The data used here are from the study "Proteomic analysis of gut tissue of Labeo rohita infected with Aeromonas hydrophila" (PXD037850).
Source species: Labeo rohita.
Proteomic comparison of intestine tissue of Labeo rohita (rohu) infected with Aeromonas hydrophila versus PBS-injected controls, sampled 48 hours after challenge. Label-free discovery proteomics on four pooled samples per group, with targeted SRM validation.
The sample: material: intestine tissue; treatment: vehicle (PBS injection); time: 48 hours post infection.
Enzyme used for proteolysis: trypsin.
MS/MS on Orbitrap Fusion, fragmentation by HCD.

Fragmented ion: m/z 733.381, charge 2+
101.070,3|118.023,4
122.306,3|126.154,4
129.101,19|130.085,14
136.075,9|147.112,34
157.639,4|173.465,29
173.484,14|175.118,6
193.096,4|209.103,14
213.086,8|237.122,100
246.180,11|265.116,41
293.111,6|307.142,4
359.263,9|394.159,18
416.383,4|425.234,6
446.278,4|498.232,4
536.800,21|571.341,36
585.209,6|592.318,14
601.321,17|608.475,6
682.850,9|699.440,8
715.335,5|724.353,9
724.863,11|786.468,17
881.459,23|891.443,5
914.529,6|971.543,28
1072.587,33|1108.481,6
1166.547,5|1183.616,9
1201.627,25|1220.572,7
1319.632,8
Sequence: TYETGQSKPDLVK, confident
Chemical formula: C64H104N16O23 | Monoisotopic mass: 1464.7460 Da | Bonds covered: 11 of 12 | Protein match: Transferrin variant C (ROHU_005449, A0A498N853) | Residues: 532-544
Peak identities: 101.070 imm. Q, 129.101 y1-H2O+, 130.085 y1-NH3+, 136.075 imm. Y, 147.112 y1+, 213.086 int. PD, 237.122 a2+, 246.180 y2+, 265.116 b2+, 293.111 int. YE, 359.263 y3+, 394.159 b3+, 425.234 int. PDLV, 536.800 y10++, 571.341 y5+, 592.318 y11-H2O++, 601.321 y11++, 682.850 y12++, 699.440 y6+, 724.863 precursor-NH3++, 786.468 y7+, 914.529 y8+, 971.543 y9+, 1072.587 y10+, 1183.616 y11-H2O+, 1201.627 y11+, 1220.572 b11+, 1319.632 b12+